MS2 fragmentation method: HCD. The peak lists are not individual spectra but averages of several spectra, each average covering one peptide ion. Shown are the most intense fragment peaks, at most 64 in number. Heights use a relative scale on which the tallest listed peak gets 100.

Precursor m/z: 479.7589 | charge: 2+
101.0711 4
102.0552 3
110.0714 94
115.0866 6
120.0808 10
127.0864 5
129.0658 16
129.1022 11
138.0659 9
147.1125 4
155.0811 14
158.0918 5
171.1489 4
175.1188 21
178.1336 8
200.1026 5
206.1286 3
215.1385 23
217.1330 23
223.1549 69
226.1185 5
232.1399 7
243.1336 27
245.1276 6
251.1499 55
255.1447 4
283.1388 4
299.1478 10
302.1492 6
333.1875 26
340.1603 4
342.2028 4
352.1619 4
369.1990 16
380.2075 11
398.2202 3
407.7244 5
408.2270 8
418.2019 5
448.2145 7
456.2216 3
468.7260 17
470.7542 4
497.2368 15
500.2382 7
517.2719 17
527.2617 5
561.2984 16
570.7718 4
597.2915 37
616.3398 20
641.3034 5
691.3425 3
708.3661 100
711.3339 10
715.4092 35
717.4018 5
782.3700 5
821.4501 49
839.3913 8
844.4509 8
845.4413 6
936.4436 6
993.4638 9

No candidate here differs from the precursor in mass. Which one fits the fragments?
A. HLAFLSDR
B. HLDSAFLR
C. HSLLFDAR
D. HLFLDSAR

D; HLFLDSAR. Compare the matched b and y ions: 4 for A, 4 for B, 2 for C and 8 for D.

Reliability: very high, 99%
Interpreted peaks:
y6+: 708.3661
imm H: 110.0714
a2+: 223.1549
b2+: 251.1499
y7+: 821.4501
y3+: 333.1875
y1+: 175.1188
y5+: 561.2984
b3-H2O+: 380.2075
imm F: 120.0808
y4+: 448.2145
y1-NH3+: 158.0918
precursor-H2O++: 470.7542
b3+: 398.2202
y6-NH3+: 691.3425